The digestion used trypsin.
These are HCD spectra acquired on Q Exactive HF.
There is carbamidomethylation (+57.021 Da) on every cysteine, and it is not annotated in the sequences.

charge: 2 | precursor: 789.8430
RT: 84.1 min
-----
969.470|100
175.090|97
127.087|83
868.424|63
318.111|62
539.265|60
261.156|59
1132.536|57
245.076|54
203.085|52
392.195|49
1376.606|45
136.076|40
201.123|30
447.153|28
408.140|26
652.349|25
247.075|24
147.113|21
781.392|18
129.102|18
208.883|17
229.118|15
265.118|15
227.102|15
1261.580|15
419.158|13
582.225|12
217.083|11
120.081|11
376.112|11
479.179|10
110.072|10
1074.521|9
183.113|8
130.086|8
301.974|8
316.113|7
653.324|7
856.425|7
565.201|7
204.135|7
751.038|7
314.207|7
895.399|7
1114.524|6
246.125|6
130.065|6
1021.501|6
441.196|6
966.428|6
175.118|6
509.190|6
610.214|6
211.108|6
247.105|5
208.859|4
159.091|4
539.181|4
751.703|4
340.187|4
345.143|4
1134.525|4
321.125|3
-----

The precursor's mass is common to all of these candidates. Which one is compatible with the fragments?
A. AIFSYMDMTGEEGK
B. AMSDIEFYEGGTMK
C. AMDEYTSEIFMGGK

C, AMDEYTSEIFMGGK. In terms of matched b and y ions, the counts are 2 for A, 3 for B and 16 for C.

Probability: 0.99
Annotation:
147.113: y1
204.135: y2
261.156: y3
392.195: y4
539.265: y5
652.349: y6
781.392: y7
868.424: y8
969.470: y9
1132.536: y10
1261.580: y11
1376.606: y12
203.085: b2
318.111: b3
447.153: b4
610.214: b5
129.102: y1-H2O
130.086: y1-NH3
1114.524: y10-H2O
175.090: a2
419.158: a4
582.225: a5
217.083: internal-SE
245.076: internal-DE
247.075: internal-MD
265.118: internal-YT
408.140: internal-DEY
509.190: internal-DEYT
539.181: internal-MDEY
120.081: immonium F
136.076: immonium Y